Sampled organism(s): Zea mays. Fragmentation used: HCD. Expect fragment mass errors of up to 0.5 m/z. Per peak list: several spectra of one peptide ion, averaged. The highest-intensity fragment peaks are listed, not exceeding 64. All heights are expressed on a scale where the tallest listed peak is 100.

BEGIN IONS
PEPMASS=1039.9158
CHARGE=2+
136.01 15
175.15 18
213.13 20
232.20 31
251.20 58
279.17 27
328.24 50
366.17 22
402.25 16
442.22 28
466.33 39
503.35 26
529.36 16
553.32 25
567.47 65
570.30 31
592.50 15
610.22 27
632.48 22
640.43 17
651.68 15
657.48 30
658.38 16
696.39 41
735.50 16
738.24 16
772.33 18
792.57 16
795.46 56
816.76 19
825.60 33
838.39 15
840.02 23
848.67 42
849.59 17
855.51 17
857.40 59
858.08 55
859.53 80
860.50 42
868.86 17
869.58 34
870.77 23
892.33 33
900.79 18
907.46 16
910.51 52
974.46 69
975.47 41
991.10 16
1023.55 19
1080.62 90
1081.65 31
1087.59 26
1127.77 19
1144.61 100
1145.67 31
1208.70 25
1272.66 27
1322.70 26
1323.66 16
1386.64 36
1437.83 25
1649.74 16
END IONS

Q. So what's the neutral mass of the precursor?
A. 2077.817 Da = 2 × (m/z − 1.00728).

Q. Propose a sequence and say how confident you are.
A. DYSPDDNQGLDYETSM[+15.9949]GR
Posterior probability: 99%

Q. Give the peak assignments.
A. 175.15: y1; 232.20: y2; 466.33: y4; 567.47: y5; 696.39: y6; 859.53: y7; 974.46: y8; 1087.59: y9; 1144.61: y10; 1272.66: y11; 1386.64: y12; 857.40: y15++; 279.17: b2; 366.17: b3; 251.20: a2; 907.46: a8; 860.50: y7 isotope; 975.47: y8 isotope; 1145.67: y10 isotope

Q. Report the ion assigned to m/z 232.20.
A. The ion observed at m/z 232.20 is y2. It represents the last 2 residues (GR), charge 1+.